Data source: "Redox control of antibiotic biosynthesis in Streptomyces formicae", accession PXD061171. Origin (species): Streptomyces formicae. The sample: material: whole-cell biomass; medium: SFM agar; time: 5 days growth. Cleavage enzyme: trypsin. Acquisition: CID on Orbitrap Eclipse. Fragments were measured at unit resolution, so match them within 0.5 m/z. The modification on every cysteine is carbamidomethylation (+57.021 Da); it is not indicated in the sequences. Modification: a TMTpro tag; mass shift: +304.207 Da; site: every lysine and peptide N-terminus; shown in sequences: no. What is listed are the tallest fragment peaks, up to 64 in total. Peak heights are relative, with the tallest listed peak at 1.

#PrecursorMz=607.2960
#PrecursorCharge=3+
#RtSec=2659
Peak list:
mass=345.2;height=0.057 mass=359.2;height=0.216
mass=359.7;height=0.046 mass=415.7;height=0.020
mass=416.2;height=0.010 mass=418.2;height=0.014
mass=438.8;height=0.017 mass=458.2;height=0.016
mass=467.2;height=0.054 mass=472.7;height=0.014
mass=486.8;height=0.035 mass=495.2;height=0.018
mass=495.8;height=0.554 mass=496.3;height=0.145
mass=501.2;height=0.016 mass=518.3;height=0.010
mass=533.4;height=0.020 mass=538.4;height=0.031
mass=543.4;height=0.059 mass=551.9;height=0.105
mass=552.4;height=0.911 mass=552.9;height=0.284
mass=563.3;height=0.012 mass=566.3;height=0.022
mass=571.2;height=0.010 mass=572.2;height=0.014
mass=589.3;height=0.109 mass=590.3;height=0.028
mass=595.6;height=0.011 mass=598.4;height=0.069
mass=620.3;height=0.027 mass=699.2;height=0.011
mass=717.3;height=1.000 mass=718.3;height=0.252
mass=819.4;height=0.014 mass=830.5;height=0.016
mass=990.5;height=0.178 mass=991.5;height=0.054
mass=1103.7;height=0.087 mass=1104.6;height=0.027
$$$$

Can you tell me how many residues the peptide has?
It has 16 residues.

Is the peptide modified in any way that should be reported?
The answer is no.

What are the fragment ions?
620.3 = y5 | 717.3 = y6 +P | 359.2 = y6++ | 589.3 = b4 | 467.2 = b8++ | 990.5 = b9 +G | 495.8 = b9++ | 1103.7 = b10 +L | 552.4 = b10++ | 486.8 = b9-H2O++ | 543.4 = b10-H2O++ | 590.3 = b4 M+1 | 718.3 = y6 M+1 | 991.5 = b9 M+1 | 1104.6 = b10 M+1

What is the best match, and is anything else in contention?
AAAADDGGGLPSDNER, probability 0.99

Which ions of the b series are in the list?
b4, b8, b9 and b10.

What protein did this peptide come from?
ATPase component of ABC transporter (KY5_0005c, A0A291QNM4), residues 309 to 324.

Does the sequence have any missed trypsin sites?
No, none.

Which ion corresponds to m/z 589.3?
The peak at m/z 589.3 is the ion b4, which here means the first 4 residues (AAAA), charge 1+.